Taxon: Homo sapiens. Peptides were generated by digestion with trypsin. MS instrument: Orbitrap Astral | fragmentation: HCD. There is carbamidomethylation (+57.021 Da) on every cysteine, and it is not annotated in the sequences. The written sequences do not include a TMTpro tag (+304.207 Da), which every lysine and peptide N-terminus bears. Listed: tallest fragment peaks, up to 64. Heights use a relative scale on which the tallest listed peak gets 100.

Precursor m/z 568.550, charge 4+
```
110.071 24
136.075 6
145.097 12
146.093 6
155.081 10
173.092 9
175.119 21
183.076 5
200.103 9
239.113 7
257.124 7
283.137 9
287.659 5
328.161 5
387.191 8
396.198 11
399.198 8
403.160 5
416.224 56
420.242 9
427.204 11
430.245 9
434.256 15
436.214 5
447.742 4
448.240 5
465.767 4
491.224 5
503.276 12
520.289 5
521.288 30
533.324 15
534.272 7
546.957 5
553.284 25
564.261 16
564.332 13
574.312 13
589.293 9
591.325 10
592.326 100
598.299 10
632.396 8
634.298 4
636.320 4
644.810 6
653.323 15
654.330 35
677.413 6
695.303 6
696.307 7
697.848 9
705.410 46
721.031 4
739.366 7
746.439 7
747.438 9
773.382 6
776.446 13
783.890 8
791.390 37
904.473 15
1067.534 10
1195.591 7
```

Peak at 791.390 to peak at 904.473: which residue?
That is a gap of 113.083, so it matches leucine or isoleucine (L/I) (residue mass 113.084).

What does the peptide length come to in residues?
Peptide length = 18 residues.

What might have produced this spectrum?
ESALATAQQYLHTHPSGR [secure]

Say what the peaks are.
b3 592.326, y4 416.224, b4 705.410, y7 791.390, y6 654.330, b2 521.288, y5 553.284, Imm-H 110.071, y1 175.119, y8 904.473, y11-H2O²⁺ 653.323, b1 434.256, b5 776.446, a3 564.332, b3-H2O 574.312, b2-H2O 503.276, internal AT-CO 145.097, y7²⁺ 396.198, y9 1067.534, internal AT-H2O 155.081, y10²⁺ 598.299, internal AT 173.092, y4-NH3²⁺ 200.103, y12²⁺ 697.848, y10-H2O²⁺ 589.293, y7-H2O²⁺ 387.191, y14²⁺ 783.890, y10 1195.591, internal HT 239.113, y13-H2O²⁺ 739.366, y9²⁺ 534.272, internal QQ 257.124, Imm-Y 136.075, a4 677.413, y7-H2O 773.382, internal AQQY 491.224, internal AQQ 328.161, y6-H2O 636.320

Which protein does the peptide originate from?
Advillin (AVIL, O75366), residues 669 to 686.

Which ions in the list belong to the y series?
y1, y4, y5, y6, y7, y8, y9, y10, y12 and y14.

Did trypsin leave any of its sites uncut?
None were missed.